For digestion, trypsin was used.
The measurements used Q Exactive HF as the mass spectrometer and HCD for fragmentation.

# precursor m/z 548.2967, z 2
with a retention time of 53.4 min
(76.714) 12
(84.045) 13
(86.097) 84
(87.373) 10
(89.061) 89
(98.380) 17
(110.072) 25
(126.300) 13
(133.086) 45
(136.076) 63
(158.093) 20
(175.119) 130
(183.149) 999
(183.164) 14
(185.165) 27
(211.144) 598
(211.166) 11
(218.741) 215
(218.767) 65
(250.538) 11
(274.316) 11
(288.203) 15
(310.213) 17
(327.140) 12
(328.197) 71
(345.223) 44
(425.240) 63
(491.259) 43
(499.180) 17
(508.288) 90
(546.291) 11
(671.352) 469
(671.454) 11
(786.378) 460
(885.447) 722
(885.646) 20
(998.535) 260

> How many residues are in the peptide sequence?
It has 9 residues.

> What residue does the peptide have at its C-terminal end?
Arginine, R.

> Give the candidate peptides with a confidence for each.
PLVDYYGLR
ID confidence: near certain, 99%

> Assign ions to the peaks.
immonium L/I at 86.097 | immonium Y at 136.076 | y(1)-NH3 at 158.093 | y(1) at 175.119 | a(2) at 183.149 | b(2) at 211.144 | y(2) at 288.203 | b(3) at 310.213 | y(3)-NH3 at 328.197 | y(3) at 345.223 | b(4) at 425.240 | y(4)-NH3 at 491.259 | int DYYG at 499.180 | y(4) at 508.288 | y(5) at 671.352 | y(6) at 786.378 | y(7) at 885.447 | y(8) at 998.535

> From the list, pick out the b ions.
b2, b3 and b4.

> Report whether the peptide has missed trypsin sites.
No, none.